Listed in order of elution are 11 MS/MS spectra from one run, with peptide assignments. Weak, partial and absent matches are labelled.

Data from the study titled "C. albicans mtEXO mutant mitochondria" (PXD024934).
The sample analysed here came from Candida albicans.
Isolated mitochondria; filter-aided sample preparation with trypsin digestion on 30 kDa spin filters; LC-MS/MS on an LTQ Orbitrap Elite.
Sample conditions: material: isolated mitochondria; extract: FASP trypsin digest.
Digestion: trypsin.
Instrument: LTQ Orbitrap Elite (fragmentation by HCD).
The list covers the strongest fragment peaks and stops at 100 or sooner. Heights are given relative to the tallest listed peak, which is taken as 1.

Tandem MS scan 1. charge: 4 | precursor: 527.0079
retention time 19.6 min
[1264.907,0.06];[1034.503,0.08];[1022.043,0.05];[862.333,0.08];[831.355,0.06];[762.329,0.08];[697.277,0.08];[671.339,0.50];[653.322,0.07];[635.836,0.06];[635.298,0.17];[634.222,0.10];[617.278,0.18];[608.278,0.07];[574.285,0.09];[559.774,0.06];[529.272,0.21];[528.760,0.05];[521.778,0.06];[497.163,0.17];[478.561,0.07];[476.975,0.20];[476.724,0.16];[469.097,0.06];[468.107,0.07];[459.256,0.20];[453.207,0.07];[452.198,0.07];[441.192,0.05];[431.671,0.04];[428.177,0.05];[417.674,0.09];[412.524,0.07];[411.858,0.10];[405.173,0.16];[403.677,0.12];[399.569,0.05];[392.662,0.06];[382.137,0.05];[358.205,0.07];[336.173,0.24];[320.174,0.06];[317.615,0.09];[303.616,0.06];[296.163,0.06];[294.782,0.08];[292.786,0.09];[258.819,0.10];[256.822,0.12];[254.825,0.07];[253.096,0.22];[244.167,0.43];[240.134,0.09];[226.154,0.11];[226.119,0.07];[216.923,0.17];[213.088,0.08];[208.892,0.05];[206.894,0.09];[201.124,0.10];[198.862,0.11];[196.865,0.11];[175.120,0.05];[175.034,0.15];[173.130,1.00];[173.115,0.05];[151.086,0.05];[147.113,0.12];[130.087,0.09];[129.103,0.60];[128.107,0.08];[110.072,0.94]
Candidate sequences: not identified

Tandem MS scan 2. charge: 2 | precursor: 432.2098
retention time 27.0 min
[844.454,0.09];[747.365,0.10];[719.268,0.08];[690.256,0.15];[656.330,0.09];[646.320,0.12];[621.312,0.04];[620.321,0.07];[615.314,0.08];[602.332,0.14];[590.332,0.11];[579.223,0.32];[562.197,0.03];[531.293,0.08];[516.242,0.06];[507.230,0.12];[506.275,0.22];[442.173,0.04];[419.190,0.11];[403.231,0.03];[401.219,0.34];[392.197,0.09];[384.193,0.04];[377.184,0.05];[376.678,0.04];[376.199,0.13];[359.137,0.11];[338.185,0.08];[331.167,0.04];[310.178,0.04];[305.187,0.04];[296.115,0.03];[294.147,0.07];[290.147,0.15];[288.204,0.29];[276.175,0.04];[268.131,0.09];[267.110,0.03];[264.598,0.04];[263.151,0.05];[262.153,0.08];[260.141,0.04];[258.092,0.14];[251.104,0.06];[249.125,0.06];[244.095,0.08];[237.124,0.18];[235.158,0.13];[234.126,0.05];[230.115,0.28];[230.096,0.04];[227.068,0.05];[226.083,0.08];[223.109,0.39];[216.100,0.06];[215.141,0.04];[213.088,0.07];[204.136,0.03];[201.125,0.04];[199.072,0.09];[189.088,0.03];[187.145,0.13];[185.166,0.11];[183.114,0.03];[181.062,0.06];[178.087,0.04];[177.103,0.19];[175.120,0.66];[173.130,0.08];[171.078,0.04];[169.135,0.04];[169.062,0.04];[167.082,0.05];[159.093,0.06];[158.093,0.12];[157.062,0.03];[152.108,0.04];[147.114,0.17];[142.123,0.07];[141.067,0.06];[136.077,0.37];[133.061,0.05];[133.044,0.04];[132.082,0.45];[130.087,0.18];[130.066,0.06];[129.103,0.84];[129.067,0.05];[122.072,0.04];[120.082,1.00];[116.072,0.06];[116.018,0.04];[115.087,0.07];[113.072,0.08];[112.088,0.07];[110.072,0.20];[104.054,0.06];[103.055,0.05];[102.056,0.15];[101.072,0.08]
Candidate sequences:
#1 ENLMNSR	moderate, 80%
Peaks accounted for: {"102.056": "a1", "104.054": "imm(M)", "112.088": "imm(R-NH3)", "158.093": "y1-NH3", "175.120": "y1", "216.100": "a2", "226.083": "b2-H2O", "227.068": "b2-NH3", "244.095": "b2", "262.153": "y2", "376.199": "y3", "620.321": "y5"}

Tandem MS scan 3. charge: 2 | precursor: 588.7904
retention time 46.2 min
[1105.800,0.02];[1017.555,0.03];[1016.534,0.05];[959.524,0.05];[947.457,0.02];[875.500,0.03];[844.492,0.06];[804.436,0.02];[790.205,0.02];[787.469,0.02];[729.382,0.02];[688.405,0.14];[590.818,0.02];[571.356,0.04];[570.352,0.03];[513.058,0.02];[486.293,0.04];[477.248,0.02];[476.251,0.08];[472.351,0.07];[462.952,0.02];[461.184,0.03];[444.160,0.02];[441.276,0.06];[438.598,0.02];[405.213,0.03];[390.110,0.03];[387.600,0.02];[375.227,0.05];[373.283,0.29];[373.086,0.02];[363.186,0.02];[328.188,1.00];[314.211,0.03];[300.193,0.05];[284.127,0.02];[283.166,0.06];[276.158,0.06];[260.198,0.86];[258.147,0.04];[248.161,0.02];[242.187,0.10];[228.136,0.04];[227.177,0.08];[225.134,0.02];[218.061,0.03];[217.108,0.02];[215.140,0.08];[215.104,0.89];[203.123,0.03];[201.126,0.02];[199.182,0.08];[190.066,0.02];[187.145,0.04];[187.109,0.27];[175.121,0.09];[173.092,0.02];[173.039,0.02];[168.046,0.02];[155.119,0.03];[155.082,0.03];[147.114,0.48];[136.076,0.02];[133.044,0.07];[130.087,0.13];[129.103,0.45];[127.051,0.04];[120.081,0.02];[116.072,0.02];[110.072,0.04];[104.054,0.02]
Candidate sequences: no reliable match

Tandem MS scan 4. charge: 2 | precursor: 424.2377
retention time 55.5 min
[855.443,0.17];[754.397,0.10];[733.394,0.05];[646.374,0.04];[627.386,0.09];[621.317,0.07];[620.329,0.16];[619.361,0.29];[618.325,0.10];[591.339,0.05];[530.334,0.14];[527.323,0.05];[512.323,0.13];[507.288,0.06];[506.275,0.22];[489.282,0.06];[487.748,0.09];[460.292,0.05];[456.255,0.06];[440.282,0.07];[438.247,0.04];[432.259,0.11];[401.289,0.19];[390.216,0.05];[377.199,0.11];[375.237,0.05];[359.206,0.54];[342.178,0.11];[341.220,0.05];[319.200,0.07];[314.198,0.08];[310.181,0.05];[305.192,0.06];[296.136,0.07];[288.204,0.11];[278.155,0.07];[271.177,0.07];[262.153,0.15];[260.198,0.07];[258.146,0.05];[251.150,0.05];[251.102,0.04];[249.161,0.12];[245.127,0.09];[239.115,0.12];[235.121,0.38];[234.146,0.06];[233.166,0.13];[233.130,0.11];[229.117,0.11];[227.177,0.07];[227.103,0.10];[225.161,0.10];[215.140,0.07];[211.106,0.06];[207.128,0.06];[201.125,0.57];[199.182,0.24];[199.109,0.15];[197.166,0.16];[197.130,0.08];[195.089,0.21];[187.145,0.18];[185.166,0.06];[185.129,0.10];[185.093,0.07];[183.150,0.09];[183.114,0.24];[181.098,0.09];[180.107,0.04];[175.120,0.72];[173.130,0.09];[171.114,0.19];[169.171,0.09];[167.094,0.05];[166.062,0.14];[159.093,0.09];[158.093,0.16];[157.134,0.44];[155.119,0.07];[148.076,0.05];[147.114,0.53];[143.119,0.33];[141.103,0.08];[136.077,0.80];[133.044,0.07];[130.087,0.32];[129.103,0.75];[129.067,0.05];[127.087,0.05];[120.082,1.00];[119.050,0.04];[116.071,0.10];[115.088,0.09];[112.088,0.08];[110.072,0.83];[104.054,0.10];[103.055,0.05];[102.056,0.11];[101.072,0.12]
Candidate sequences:
#1 EVLFPSR	moderate, 80%
Peaks accounted for: {"102.056": "a1", "112.088": "imm(R-NH3)", "120.082": "imm(F)", "158.093": "y1-NH3", "175.120": "y1", "201.125": "a2", "211.106": "b2-H2O", "229.117": "b2", "245.127": "y2-NH3", "262.153": "y2", "310.181": "y5²⁺", "342.178": "y3-NH3", "359.206": "y3", "506.275": "y4", "619.361": "y5"}

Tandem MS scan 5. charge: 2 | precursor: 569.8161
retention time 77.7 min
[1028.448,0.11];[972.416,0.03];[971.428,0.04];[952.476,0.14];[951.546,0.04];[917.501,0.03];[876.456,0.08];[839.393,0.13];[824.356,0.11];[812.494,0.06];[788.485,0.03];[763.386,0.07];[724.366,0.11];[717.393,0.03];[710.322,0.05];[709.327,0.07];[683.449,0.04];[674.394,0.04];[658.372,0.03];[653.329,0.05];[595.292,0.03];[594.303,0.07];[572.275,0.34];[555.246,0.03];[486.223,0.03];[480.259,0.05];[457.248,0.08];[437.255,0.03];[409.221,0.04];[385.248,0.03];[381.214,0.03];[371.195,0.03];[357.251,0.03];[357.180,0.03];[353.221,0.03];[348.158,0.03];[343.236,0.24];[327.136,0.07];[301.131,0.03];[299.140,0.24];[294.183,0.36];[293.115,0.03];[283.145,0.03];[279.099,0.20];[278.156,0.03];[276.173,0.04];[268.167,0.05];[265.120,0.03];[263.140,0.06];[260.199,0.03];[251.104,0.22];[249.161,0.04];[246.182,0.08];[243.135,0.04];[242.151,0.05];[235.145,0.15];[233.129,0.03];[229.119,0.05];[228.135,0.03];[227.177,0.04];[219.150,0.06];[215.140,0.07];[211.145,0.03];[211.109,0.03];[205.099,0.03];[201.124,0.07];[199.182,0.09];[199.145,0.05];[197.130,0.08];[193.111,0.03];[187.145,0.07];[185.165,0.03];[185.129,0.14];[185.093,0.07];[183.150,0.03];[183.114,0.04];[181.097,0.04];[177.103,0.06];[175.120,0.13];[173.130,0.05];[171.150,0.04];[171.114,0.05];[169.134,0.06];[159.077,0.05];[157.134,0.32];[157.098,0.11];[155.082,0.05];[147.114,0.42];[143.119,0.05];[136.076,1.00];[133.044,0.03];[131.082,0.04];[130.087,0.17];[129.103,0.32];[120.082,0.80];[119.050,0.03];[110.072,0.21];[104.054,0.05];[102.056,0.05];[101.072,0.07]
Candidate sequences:
#1 YYEIAGVPVK	weak, 55%
Peaks accounted for: {"102.056": "imm(E)", "129.103": "y1-H2O", "130.087": "y1-NH3", "136.076": "imm(Y)", "147.114": "y1", "228.135": "int(AGV)", "242.151": "int(IAG)", "246.182": "y2", "299.140": "a2", "327.136": "b2", "343.236": "y3", "353.221": "int(GVPV)", "371.195": "int(EIAG)", "683.449": "y7", "812.494": "y8"}

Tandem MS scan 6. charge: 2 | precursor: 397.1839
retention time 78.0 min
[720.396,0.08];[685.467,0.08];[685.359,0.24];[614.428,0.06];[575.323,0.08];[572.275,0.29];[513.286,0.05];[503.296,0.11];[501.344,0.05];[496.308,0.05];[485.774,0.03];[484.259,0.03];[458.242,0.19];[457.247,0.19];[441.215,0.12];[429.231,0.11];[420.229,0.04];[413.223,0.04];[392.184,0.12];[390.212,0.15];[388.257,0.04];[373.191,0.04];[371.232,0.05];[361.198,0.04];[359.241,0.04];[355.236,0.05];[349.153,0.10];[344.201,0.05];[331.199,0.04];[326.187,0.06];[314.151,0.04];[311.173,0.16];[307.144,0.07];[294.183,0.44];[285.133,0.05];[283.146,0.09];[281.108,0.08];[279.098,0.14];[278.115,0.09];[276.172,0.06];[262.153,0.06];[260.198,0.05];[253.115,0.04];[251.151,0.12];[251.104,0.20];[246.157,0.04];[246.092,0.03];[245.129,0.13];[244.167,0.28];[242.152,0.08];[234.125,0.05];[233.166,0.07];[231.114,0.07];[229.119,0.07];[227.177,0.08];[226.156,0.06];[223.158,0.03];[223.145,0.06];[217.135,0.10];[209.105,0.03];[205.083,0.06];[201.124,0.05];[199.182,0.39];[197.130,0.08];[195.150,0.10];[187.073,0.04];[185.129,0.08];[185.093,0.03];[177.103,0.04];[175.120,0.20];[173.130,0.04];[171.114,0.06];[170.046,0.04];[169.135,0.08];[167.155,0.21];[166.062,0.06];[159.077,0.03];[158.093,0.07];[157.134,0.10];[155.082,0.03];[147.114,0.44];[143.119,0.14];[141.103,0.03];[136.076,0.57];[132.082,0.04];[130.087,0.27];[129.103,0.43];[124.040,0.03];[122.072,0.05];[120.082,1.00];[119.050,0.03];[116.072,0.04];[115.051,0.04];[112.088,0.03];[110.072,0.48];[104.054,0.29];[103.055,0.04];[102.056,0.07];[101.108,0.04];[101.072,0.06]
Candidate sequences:
#1 FPVNMDA	very weak, 35%
Peaks accounted for: {"104.054": "imm(M)", "120.082": "imm(F)", "187.073": "y2-H2O", "205.083": "y2", "217.135": "a2", "245.129": "b2", "326.187": "b3-H2O", "344.201": "b3", "441.215": "b4-NH3", "458.242": "b4"}

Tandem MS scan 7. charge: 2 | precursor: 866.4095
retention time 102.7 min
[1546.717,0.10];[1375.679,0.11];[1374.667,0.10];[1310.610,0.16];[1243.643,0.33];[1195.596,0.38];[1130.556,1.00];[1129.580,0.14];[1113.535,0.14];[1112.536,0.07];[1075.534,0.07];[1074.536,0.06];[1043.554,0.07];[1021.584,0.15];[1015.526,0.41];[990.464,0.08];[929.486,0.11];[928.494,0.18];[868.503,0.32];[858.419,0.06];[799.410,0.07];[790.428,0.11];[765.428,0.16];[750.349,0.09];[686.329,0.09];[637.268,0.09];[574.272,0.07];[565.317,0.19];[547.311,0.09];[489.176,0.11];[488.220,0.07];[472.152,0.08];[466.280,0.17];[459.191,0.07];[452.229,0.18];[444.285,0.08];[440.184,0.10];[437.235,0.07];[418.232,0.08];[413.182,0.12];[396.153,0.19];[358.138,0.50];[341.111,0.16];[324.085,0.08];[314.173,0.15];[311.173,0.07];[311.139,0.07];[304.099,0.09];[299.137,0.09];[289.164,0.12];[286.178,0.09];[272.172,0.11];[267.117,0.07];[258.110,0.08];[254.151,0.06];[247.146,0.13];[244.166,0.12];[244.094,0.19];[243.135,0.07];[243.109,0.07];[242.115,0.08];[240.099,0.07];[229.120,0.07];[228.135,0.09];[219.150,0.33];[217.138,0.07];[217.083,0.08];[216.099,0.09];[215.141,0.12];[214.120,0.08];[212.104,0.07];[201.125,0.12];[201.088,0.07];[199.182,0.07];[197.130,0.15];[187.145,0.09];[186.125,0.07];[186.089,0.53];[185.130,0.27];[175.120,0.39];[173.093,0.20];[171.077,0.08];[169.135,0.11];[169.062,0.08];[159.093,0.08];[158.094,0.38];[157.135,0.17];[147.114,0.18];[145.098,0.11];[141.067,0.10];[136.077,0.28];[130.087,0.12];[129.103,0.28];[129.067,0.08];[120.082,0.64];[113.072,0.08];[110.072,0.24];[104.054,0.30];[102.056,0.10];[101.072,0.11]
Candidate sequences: unassigned

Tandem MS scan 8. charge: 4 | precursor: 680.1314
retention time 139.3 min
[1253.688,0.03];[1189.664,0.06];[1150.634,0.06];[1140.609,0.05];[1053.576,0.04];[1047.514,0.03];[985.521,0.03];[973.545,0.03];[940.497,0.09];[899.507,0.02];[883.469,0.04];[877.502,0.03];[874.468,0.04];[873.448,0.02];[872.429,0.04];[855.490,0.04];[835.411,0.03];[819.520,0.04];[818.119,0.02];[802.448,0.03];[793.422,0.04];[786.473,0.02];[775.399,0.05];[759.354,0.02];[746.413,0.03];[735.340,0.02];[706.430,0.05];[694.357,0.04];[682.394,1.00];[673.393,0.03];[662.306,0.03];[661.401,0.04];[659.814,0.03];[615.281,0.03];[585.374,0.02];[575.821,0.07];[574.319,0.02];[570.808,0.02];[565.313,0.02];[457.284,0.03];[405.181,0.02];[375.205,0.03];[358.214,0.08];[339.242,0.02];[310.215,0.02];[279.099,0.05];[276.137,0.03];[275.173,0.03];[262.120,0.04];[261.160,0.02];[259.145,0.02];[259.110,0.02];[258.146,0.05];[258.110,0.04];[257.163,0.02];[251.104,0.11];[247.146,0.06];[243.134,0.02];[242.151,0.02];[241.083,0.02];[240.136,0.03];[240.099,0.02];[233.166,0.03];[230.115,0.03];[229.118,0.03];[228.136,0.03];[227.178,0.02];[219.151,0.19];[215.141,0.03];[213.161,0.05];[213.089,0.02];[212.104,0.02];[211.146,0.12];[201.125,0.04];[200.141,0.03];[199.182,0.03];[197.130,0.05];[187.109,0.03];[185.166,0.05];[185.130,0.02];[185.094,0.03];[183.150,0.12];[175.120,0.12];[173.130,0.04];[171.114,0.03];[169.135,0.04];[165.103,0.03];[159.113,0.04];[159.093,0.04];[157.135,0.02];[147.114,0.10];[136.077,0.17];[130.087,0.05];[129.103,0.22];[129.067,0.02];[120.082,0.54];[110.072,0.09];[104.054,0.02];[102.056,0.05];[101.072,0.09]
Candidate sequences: no confident match

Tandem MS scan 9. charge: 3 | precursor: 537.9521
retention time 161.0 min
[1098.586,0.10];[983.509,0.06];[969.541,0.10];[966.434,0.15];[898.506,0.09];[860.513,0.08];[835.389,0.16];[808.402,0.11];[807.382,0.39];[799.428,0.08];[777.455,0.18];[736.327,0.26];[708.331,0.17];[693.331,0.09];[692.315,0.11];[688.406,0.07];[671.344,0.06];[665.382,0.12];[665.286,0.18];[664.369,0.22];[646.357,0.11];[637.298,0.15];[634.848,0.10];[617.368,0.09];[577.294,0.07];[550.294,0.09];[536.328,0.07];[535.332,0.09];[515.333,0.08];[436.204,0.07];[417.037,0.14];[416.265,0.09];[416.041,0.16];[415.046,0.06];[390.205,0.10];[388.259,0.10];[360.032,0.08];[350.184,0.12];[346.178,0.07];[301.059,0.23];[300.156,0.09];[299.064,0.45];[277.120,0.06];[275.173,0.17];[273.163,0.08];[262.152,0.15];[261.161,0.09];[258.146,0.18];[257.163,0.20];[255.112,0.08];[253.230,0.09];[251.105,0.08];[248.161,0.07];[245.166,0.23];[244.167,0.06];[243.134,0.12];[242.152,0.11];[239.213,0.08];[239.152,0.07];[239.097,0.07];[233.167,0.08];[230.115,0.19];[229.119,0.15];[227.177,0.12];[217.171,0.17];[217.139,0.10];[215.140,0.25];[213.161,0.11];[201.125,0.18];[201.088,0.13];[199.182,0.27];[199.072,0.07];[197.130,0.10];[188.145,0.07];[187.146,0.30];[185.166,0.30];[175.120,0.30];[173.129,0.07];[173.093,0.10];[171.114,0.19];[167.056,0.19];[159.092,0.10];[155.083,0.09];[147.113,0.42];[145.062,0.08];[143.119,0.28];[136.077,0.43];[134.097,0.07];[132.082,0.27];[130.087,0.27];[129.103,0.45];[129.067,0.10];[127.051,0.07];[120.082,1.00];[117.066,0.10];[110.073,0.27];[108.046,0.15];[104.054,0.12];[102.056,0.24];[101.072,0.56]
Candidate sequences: not identified

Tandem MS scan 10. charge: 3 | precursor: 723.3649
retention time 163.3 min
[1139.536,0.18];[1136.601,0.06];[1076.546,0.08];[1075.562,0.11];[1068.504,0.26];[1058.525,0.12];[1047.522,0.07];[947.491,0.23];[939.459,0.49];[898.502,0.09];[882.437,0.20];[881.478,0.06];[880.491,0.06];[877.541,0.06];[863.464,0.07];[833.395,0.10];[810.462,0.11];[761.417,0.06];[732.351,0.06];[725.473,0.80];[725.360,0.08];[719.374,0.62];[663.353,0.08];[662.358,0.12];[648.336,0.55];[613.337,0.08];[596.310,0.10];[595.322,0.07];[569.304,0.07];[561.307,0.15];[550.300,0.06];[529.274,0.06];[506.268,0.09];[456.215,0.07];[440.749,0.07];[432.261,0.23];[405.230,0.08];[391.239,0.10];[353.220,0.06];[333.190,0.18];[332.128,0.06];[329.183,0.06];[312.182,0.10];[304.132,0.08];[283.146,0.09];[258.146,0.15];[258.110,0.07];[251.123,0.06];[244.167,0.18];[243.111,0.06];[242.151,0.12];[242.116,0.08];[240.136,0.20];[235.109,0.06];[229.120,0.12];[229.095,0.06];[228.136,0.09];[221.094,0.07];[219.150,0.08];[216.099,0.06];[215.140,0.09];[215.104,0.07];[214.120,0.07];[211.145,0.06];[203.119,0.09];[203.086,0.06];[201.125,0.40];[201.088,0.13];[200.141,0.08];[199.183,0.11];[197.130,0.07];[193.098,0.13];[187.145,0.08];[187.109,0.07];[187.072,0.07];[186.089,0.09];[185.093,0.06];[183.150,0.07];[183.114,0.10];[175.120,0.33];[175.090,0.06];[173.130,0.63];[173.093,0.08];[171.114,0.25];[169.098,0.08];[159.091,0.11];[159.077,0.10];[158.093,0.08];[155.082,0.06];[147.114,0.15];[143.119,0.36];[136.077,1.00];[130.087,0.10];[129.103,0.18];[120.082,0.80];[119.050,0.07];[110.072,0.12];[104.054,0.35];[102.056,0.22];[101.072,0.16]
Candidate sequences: none found

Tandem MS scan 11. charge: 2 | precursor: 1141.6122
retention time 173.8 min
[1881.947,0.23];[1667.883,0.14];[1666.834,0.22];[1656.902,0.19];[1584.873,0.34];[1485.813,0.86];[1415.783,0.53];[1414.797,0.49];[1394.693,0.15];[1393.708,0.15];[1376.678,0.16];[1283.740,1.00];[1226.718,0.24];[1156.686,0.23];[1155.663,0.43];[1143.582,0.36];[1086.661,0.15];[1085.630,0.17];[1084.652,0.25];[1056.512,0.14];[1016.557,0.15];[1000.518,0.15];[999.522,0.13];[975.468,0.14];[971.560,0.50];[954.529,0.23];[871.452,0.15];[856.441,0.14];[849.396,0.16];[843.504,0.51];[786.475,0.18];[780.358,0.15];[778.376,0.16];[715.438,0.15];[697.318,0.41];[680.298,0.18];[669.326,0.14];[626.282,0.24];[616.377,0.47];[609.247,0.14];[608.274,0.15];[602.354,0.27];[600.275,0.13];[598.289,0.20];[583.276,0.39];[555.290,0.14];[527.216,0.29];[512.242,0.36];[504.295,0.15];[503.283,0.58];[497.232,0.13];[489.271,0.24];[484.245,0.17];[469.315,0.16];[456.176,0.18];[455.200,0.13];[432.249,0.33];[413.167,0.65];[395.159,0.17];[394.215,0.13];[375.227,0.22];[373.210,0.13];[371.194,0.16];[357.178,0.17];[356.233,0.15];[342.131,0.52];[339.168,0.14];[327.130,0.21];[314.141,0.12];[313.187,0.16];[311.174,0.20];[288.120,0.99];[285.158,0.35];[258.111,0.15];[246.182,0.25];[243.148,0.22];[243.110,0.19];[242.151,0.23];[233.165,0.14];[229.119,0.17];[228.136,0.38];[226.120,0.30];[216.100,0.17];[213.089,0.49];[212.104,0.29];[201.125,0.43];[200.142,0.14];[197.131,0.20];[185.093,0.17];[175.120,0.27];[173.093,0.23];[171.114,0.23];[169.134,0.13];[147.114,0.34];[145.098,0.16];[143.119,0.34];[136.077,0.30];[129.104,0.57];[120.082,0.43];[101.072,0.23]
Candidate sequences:
#1 SISNHSMQLSPTRQILSVQR	strong, 90%
PTMs: none
Precursor error: +6.0 ppm
Species: Candida albicans
Peaks accounted for: {"175.120": "y1", "201.125": "b2", "489.271": "y4", "598.289": "a6", "602.354": "y5", "608.274": "b6-H2O", "626.282": "b6", "715.438": "y6", "843.504": "y7", "1656.902": "y14"}